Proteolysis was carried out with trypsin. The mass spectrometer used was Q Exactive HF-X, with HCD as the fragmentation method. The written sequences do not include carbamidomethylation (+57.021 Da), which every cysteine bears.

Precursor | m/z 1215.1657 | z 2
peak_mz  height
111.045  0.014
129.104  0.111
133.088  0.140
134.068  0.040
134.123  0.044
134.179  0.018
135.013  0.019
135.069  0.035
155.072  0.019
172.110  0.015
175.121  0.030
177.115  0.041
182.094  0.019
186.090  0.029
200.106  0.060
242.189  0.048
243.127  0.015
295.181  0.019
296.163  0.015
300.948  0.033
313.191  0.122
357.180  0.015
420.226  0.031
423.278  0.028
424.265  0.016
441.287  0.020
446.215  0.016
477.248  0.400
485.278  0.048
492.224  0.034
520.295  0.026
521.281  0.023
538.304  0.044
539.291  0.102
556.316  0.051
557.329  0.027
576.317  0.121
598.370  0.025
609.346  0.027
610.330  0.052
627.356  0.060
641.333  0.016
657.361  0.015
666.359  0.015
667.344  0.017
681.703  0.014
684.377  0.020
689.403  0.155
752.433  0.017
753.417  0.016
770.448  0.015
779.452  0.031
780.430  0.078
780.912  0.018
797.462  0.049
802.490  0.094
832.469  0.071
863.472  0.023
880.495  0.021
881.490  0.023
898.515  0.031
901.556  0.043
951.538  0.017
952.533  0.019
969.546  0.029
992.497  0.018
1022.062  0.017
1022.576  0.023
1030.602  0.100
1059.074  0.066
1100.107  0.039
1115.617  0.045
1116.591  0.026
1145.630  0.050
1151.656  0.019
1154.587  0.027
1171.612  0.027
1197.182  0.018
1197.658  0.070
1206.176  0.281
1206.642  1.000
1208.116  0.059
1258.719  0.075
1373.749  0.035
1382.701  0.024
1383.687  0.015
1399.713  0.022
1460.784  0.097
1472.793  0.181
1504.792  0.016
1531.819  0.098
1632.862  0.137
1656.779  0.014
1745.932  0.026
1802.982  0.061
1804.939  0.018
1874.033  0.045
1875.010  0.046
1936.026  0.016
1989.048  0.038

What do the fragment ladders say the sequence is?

For the precursor at m/z 1215.1657 in charge state 2+, the neutral mass is 2428.317 Da.

y ladder (C-terminus first), start = water + proton (19.018):
y1 175.121: +156.103 = R
y ion 420.226: +245.105 = a gap of unknown composition
y ion 477.248: +57.022 = G
y ion 576.317: +99.069 = V
y ion 689.403: +113.086 = L/I
y ion 802.490: +113.087 = L/I
y ion 901.556: +99.066 = V
y ion 1030.602: +129.046 = E
y ion 1145.630: +115.028 = D
y ion 1258.719: +113.089 = L/I
y ion 1373.749: +115.030 = D
y ion 1460.784: +87.035 = S
y ion 1531.819: +71.035 = A
y ion 1632.862: +101.043 = T
y ion 1745.932: +113.070 = L/I
Taking the last y ion from MH+ leaves 683.39 = a gap of unknown composition

In the b series, reading runs from the N-terminus and begins at a proton (1.007):
b2 200.106: +199.099 = a gap consistent with A + Q
b3 313.191: +113.085 = L/I
b4 441.287: +128.096 = K
b5 556.316: +115.029 = D
b6 627.356: +71.040 = A
b7 684.377: +57.021 = G
b8 797.462: +113.085 = L/I
b9 898.515: +101.053 = T
b10 969.546: +71.031 = A
b12 1171.612: +202.066 = a gap consistent with A + M, or D + S
b14 1399.713: +228.101 = a gap consistent with D + L/I, or E + V, or M + P, or N + N

Putting the steps together: [199.099]LKDAGLTASDLDEVLLVG[245.105]R. This is not a full sequence. L is written for L/I.

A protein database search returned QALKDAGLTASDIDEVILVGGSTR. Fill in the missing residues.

QA accounts for the 199.099 gap (calc. 199.096).
GST accounts for the 245.105 gap (calc. 245.101).
The whole peptide comes to 2428.281 Da, against 2428.317 measured.

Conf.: 99%
Peak annotations:
172.110  a2
175.121  y1
182.094  b2-18
200.106  b2
242.189  internal LK
295.181  b3-18
296.163  b3-17
313.191  b3
357.180  internal DAGL
420.226  y4
423.278  b4-18
424.265  b4-17
441.287  b4
477.248  y5
538.304  b5-18
539.291  b5-17
556.316  b5
576.317  y6
609.346  b6-18
610.330  b6-17
627.356  b6
666.359  b7-18
667.344  b7-17
684.377  b7
689.403  y7
779.452  b8-18
780.430  b8-17
797.462  b8
802.490  y8
880.495  b9-18
881.490  b9-17
898.515  b9
901.556  y9
951.538  b10-18
952.533  b10-17
969.546  b10
1030.602  y10
1059.074  y21^2
1115.617  y22^2
1145.630  y11
1154.587  b12-17
1171.612  b12
1206.642  precursor-17^2
1258.719  y12
1373.749  y13
1382.701  b14-17
1399.713  b14
1460.784  y14
1531.819  y15
1632.862  y16
1745.932  y17
1802.982  y18
1989.048  y20